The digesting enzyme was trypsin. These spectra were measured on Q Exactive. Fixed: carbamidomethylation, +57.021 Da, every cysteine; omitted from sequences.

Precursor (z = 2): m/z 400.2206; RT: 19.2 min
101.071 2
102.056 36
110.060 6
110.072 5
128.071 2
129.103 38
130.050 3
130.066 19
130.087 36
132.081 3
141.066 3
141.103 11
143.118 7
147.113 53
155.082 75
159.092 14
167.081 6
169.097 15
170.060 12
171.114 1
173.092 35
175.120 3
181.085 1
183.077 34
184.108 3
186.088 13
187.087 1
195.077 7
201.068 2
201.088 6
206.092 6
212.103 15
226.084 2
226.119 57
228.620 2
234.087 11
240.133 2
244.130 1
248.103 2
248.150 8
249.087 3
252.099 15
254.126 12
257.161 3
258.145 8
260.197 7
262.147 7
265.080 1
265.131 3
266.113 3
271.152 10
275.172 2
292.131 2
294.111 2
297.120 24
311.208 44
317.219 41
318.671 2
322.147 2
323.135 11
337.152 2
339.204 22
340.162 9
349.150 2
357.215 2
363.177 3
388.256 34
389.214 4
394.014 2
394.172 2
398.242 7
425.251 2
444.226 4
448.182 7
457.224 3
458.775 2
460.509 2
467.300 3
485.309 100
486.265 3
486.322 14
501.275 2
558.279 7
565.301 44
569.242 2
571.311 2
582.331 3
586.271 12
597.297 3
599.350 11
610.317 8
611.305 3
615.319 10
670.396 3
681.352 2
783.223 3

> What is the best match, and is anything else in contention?
  EANPAGIK: 99%

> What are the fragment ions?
[(102.056, "a1"), (129.103, "y1-H2O"), (130.087, "y1-NH3"), (147.113, "y1"), (173.092, "a2"), (183.077, "b2-H2O"), (201.088, "b2"), (226.119, "internal PAG"), (260.197, "y2"), (297.120, "b3-H2O"), (317.219, "y3"), (339.204, "internal PAGI"), (340.162, "internal NPAG"), (388.256, "y4"), (394.172, "b4-H2O"), (485.309, "y5"), (582.331, "y6-NH3"), (599.350, "y6"), (670.396, "y7")]

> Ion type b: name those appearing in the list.
b2.